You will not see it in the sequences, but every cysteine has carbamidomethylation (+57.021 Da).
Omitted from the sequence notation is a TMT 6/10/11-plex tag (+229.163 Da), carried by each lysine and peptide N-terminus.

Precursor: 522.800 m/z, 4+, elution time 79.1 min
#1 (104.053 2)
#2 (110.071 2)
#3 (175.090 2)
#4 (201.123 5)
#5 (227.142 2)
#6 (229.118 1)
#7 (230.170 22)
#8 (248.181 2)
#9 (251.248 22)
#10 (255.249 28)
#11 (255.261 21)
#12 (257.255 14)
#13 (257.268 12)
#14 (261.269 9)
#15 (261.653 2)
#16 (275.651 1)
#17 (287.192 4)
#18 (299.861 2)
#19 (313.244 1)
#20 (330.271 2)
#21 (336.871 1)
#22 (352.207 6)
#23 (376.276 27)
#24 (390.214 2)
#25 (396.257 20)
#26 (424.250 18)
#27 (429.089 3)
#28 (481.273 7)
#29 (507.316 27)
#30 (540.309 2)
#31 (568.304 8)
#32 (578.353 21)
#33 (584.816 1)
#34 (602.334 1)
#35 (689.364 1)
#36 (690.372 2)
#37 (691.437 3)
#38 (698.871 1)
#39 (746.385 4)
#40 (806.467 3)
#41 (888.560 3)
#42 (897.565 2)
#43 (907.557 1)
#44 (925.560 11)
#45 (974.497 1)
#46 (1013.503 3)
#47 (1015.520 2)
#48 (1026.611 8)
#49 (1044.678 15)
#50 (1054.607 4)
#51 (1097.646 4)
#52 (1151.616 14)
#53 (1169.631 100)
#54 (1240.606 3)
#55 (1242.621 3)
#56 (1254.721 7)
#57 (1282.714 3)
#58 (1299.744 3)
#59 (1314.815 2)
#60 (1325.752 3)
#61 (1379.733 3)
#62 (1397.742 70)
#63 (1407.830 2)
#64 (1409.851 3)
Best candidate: GHGSKEDIDIAMK
How sure: 99%
Share of listed intensity explained: 69%
From protein: Hydroxyacyl-coenzyme A dehydrogenase, mitochondrial (A0A3Q2DM26)
Residues: 232-244
Species: Cyprinodon variegatus
Neutral mass: 2087.171 Da
Peaks accounted for: imm. M (104.053), imm. H (110.071), int(DI-CO) (201.123), int(DI) (229.118), intact tag (230.170), b4-H2O^2 (275.651), b1 (287.192), b6^3 (352.207), y1 (376.276), a2 (396.257), b2 (424.250), b3 (481.273), y2 (507.316), a4 (540.309), b4 (568.304), y3 (578.353), int(KED) (602.334), int(SKED) (689.364), b9-H2O^2 (690.372), y4 (691.437), y5 (806.467), a5 (897.565), b5-H2O (907.557), b5 (925.560), a6 (1026.611), b6 (1054.607), b7-H2O (1151.616), b7 (1169.631), a8 (1254.721), b8 (1282.714), b9-H2O (1379.733), b9 (1397.742)

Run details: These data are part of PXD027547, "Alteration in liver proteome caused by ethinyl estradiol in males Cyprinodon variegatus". The sample under study is from Cyprinodon variegatus. Sample conditions: run type: fraction series; material: liver; sex: male; TMT mix: 5 ethinyl estradiol 100 ng/L pools and 5 solvent control (DMSO) pools; time: 7 days exposure. The digestion used trypsin. MS used: LTQ Orbitrap Elite.